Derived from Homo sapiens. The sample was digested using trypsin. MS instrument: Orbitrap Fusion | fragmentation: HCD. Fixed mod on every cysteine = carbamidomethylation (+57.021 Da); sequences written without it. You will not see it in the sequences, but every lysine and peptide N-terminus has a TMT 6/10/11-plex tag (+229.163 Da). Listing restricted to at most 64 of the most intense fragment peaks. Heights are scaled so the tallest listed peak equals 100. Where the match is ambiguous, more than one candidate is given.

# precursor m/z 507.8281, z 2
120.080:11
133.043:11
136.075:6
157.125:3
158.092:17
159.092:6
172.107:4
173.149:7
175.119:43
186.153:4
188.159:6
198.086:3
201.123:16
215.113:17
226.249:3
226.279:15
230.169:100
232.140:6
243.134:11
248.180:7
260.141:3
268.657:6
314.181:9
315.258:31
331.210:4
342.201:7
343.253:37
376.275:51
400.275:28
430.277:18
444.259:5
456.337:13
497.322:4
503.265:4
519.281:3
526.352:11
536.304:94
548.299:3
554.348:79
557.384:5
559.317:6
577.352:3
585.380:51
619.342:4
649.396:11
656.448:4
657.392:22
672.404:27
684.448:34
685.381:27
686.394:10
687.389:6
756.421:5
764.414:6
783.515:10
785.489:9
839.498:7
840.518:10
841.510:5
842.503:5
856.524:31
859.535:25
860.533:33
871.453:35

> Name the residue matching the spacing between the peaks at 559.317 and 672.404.
That is a gap of 113.087, so it matches leucine or isoleucine (L/I) (residue mass 113.084).

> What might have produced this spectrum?
ILEVVGR [high]

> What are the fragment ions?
{"y1": 175.119, "y2": 232.140, "y3": 331.210, "y4": 430.277, "y5": 559.317, "y6": 672.404, "b1": 343.253, "b2": 456.337, "b3": 585.380, "b4": 684.448, "b5": 783.515, "y1-NH3": 158.092, "y2-NH3": 215.113, "y3-NH3": 314.181, "a1": 315.258, "a3": 557.384, "LEV internal": 342.201, "whole tag": 230.169}